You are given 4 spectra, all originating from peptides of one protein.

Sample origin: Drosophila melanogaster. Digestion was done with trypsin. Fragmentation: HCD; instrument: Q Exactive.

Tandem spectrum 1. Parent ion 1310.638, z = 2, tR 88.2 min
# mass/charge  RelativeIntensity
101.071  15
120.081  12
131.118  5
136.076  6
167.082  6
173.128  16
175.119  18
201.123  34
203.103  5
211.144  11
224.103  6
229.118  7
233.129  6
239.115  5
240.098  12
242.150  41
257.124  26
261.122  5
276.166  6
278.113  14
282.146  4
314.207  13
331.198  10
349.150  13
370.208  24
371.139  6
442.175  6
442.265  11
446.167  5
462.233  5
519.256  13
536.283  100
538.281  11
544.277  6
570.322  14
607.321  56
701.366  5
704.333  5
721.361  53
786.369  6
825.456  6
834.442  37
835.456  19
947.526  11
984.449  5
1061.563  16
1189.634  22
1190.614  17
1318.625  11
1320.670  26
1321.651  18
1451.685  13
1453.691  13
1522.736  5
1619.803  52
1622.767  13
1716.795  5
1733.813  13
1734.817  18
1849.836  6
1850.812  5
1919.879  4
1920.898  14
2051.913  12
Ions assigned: [(101.071, "imm(Q)"), (136.076, "imm(Y)"), (173.128, "a2"), (175.119, "y1"), (201.123, "b2"), (233.129, "internal-PY-CO"), (242.150, "internal-LQ"), (257.124, "internal-QQ"), (261.122, "internal-PY"), (276.166, "y2"), (314.207, "b3"), (370.208, "internal-LQQ"), (442.265, "b4"), (446.167, "internal-QMAD"), (519.256, "y4-NH3"), (536.283, "y4"), (570.322, "b5"), (607.321, "y5"), (701.366, "b6"), (704.333, "y6-NH3"), (721.361, "y6"), (834.442, "y7"), (947.526, "y8"), (984.449, "b9-NH3"), (1061.563, "y9"), (1189.634, "y10"), (1320.670, "y11"), (1451.685, "y12"), (1522.736, "y13"), (1619.803, "y14"), (1716.795, "y15-NH3"), (1733.813, "y15"), (1734.817, "y15 M+1"), (1919.879, "y17")]
Best match: SLLQQMADNPAMMQNLLNAPYTR (prob. 99%)

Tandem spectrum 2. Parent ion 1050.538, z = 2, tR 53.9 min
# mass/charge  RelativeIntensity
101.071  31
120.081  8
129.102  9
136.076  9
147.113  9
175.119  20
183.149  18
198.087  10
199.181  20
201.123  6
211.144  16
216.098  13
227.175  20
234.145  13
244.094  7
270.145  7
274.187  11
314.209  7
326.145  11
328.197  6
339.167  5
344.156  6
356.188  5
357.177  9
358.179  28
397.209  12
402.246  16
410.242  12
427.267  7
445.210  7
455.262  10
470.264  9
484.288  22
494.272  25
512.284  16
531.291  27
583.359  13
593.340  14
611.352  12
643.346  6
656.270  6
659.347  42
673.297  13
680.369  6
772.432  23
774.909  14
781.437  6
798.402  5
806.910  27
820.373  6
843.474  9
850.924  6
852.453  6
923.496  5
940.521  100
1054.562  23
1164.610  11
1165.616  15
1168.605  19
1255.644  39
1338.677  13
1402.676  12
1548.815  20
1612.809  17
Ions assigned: [(101.071, "imm(Q)"), (175.119, "y1"), (183.149, "internal-PL-CO"), (199.181, "a2"), (201.123, "internal-LS"), (211.144, "internal-PL"), (227.175, "b2"), (274.187, "y2"), (314.209, "b3"), (326.145, "internal-NNP"), (339.167, "internal-EQV-H2O"), (357.177, "internal-EQV"), (358.179, "internal-PLM(ox)"), (402.246, "y3"), (410.242, "internal-PALQ"), (445.210, "internal-SPLM(ox)"), (470.264, "b5-H2O"), (531.291, "y4"), (659.347, "y5"), (673.297, "internal-PLM(ox)SNN"), (772.432, "y6"), (774.909, "y14-CH4SO++"), (798.402, "y14-NH3++"), (806.910, "y14++"), (843.474, "y7"), (923.496, "y8-NH3"), (940.521, "y8"), (1054.562, "y9"), (1168.605, "y10"), (1255.644, "y11"), (1338.677, "y12-CH4SO"), (1402.676, "y12"), (1548.815, "y14-CH4SO"), (1612.809, "y14")]
Best match: LLSSSPLM(ox)SNNPALQEQVR (prob. 99%)

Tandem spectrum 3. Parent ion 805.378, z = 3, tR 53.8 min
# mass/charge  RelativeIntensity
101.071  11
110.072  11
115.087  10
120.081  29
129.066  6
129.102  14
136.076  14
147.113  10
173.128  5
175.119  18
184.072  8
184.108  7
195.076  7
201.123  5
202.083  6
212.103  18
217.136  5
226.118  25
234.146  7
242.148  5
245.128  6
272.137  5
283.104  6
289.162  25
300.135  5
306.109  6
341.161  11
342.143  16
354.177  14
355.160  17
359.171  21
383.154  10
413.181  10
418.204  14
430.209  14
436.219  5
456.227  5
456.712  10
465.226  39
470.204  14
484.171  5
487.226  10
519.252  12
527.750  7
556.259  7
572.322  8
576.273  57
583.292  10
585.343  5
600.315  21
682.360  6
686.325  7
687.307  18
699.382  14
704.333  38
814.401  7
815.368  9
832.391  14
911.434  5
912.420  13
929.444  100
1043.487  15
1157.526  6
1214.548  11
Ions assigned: [(101.071, "imm(Q)"), (120.081, "imm(F)"), (129.066, "internal-AG"), (175.119, "y1"), (184.072, "internal-GGS-H2O"), (184.108, "a2"), (195.076, "b2-NH3"), (202.083, "internal-GGS"), (212.103, "b2"), (217.136, "internal-PF-CO"), (226.118, "internal-PQ"), (242.148, "internal-AGL"), (245.128, "internal-PF"), (272.137, "y2-NH3"), (289.162, "y2"), (341.161, "b3-H2O"), (342.143, "b3-NH3"), (354.177, "internal-PQQ"), (359.171, "b3"), (413.181, "b4-NH3"), (418.204, "y3"), (430.209, "b4"), (456.712, "y8-NH3++"), (465.226, "y8++"), (470.204, "b5-NH3"), (487.226, "b5"), (519.252, "y4"), (572.322, "a6"), (576.273, "y5"), (583.292, "b6-NH3"), (585.343, "internal-PFAGLV"), (600.315, "b6"), (682.360, "b7-NH3"), (686.325, "y6-H2O"), (687.307, "y6-NH3"), (699.382, "b7"), (704.333, "y6"), (815.368, "y7-NH3"), (832.391, "y7"), (911.434, "b10-NH3"), (912.420, "y8-NH3"), (929.444, "y8"), (1043.487, "y9"), (1157.526, "y10"), (1214.548, "y11")]
Best match: NPFAGLVDGGGSGAGNNPQQGTENR (prob. 99%)

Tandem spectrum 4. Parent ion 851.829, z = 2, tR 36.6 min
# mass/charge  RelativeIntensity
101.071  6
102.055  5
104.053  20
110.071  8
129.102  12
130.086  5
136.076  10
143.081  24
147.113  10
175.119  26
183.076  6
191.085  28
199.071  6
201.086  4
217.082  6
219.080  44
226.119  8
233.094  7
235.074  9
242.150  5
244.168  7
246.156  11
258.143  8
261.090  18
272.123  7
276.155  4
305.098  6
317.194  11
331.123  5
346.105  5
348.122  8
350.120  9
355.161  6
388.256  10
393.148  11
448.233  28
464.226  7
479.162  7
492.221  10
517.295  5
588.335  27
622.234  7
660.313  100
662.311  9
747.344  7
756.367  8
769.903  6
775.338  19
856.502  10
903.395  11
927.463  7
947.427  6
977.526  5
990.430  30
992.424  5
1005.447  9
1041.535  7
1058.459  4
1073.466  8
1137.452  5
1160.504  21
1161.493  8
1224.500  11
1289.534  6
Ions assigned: [(101.071, "imm(Q)"), (102.055, "imm(E)"), (104.053, "imm(M)"), (143.081, "internal-AA"), (175.119, "y1"), (191.085, "a2"), (199.071, "internal-ES-H2O"), (217.082, "internal-ES"), (219.080, "b2"), (233.094, "internal-ME-CO"), (235.074, "internal-SM(ox)"), (246.156, "y2"), (261.090, "internal-ME"), (317.194, "y3"), (331.123, "internal-SQD"), (348.122, "internal-MES"), (350.120, "b3"), (448.233, "y4"), (479.162, "b4"), (660.313, "y6"), (775.338, "y7"), (903.395, "y8"), (990.430, "y9"), (1073.466, "y10-CH4SO"), (1160.504, "y11-CH4SO"), (1224.500, "y11"), (1289.534, "y12-CH4SO")]
Best match: SMMESM(ox)SQDPDMAAR (prob. 99%)

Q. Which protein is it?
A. Ubiquilin-like protein (Ubqn, Q9VWD9).

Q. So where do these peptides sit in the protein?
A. NPFAGLVDGGGSGAGNNPQQGTENR (247-271), SLLQQMADNPAMMQNLLNAPYTR (314-336), SMMESMSQDPDMAAR (337-351), LLSSSPLMSNNPALQEQVR (352-370).

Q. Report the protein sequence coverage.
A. Sequence coverage: 82/547 residues, 15%.